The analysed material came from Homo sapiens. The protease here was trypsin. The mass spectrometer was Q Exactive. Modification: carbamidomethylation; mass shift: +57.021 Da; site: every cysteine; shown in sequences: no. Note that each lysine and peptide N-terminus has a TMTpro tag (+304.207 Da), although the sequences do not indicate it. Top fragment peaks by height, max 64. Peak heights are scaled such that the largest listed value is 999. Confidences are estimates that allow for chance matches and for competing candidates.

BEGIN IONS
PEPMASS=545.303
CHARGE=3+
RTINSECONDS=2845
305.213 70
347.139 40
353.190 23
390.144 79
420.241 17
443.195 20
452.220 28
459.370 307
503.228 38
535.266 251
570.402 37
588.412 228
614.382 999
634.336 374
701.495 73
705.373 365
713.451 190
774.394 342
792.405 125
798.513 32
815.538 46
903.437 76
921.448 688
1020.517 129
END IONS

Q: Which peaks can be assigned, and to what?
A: 614.382: y2 +YK; 713.451: y3 +V; 420.241: b1 +D; 535.266: b2 +D; 634.336: b3 +V; 705.373: b4 +A; 792.405: b5 +S; 921.448: b6 +E; 1020.517: b7 +V; 774.394: b5-H2O; 903.437: b6-H2O; 305.213: intact tag

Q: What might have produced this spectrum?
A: DDVASEVYK
Probability: 99%

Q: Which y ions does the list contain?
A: y2 and y3.

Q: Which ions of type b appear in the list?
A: b1, b2, b3, b4, b5, b6 and b7.

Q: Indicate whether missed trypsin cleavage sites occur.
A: None were missed.